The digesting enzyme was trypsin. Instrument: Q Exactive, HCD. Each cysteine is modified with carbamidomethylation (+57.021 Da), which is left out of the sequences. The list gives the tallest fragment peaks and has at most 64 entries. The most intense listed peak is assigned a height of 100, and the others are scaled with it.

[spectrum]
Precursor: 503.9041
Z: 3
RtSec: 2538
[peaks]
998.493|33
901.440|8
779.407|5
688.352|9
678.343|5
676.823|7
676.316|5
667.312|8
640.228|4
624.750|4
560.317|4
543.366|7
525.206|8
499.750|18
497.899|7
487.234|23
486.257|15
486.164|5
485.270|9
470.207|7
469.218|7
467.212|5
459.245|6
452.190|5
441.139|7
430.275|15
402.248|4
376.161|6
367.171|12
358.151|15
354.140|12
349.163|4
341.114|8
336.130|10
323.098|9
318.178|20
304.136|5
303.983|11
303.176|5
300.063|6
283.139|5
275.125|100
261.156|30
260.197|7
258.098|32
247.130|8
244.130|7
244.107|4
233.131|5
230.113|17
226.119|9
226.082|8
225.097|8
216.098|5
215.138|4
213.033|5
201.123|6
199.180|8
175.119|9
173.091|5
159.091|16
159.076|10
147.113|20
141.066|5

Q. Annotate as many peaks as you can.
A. 147.113 = y1 +K | 260.197 = y2 +L | 560.317 = y4 +NW | 901.440 = y7 +PED | 998.493 = y8 +P | 499.750 = y8^2+ | 676.316 = y11^2+ +ESH | 159.076 = b2 +GT | 667.312 = y11-H2O^2+ | 141.066 = b2-H2O | 497.899 = precursor-H2O^3+ | 336.130 = int. ESH-H2O | 354.140 = int. ESH | 159.091 = immonium W | 676.823 = y11^2+ 13C

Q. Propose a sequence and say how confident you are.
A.
1) GTESHPPEDNWLK | 99%

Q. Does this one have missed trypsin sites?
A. None were missed.

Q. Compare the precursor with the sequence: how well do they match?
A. By calculation the m/z is 503.9038, which means an error of +0.6 ppm.